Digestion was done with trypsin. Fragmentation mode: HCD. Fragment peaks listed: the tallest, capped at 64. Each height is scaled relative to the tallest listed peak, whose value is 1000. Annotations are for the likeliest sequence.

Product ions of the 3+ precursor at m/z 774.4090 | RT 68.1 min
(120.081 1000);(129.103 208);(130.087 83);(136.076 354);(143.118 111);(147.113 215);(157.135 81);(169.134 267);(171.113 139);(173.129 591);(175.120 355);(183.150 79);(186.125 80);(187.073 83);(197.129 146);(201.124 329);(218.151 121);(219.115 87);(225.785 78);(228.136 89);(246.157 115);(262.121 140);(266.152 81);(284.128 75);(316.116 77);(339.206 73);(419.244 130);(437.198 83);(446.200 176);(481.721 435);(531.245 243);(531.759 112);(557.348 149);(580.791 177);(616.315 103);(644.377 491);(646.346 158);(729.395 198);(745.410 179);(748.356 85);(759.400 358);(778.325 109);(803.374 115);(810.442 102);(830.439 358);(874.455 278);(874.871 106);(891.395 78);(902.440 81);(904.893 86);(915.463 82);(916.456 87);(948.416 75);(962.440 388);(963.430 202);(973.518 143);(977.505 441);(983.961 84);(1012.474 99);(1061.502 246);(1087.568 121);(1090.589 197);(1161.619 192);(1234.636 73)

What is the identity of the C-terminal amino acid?
Arginine, i.e. R.

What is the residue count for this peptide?
It contains 22 residues.

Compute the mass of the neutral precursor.
2320.205 Da = 3 × (m/z − 1.00728).

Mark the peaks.
175.12 y1 +R, 644.38 y6, 759.40 y7 +D, 830.44 y8 +A, 977.51 y9 +F, 1090.59 y10 +L, 1161.62 y11 +A, 1087.57 y21(2+), 891.40 b8, 962.44 b9 +A, 1061.50 b10 +V, 186.13 y3-H2O(2+), 120.08 imm. F

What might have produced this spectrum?
M[Oxidation]PDVAM[Oxidation]TLAVVALFADGPTTIR
How sure: strong

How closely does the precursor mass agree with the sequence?
From the calculated m/z, 774.4008, an error of +10.5 ppm follows.

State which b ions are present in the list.
b8, b9 and b10.